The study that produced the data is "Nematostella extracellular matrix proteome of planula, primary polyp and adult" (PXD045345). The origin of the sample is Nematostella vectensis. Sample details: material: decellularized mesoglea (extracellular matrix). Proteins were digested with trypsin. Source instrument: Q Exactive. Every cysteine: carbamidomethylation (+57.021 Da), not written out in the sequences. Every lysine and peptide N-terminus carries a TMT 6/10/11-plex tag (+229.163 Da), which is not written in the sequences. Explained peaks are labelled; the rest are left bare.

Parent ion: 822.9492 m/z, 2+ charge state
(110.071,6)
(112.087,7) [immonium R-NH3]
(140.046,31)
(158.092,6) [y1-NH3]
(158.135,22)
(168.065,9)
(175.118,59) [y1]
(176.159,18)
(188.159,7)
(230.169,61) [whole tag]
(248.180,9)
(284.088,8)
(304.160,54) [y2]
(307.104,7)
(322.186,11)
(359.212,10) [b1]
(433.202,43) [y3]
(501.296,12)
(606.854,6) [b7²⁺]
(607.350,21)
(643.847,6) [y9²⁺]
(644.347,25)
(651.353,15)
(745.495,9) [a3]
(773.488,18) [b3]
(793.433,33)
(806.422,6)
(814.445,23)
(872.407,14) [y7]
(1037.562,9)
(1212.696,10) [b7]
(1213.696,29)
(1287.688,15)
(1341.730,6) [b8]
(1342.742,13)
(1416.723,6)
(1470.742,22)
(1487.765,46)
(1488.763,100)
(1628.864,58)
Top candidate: EGKPLNDEER - confident, 99%
Modifications: only the fixed ones | Chemical formula: C64[13C]8H119N17[15N]2O24 | Calculated monoisotopic mass: 1643.8884 Da | Precursor mass error: -2.8 ppm | Matched intensity: 36% | Taxon: Nematostella vectensis | Neutral mass: 1643.884 Da